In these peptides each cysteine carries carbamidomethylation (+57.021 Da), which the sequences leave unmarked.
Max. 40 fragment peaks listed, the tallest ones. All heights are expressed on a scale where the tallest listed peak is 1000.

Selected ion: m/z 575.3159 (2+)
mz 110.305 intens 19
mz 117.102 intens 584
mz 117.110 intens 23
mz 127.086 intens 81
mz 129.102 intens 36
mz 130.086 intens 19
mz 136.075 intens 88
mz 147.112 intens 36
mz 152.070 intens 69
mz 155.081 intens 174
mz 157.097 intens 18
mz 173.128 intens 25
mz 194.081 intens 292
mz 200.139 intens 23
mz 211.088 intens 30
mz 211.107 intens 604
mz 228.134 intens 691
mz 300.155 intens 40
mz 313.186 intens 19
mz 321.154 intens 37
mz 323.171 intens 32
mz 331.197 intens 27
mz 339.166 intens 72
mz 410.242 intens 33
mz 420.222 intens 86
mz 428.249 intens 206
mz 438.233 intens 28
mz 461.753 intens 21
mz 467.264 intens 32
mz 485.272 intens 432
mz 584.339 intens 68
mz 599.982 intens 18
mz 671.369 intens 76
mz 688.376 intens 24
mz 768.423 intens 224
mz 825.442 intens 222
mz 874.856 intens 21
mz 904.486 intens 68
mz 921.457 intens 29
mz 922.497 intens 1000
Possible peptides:
1. VQPGPSVGPPSK, 99%
Modifications: none
Calculated mass: 1148.6190 Da
Share of listed intensity explained: 75%
Backbone bonds with an ion: 9 of 11
From protein: Nitric oxide synthase-interacting protein (NOSIP, Q9Y314)
Residues: 142-153
Organism: Homo sapiens
Neutral mass: 1148.617 Da
Identified fragments: int. PG-28 127.086; y1-18 129.102; y1-17 130.086; y1 147.112; int. PG 155.081; int. VG 157.097; a2 200.139; b2-17 211.107; b2 228.134; y3-18 313.186; y3 331.197; int. PGPS 339.166; y4-18 410.242; y4 428.249; int. PGPSV 438.233; y10^2 461.753; y5-18 467.264; y5 485.272; y6 584.339; y7 671.369; y8 768.423; y9 825.442; y10-18 904.486; y10 922.497

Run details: This sample is of Homo sapiens origin. Fragmentation: HCD.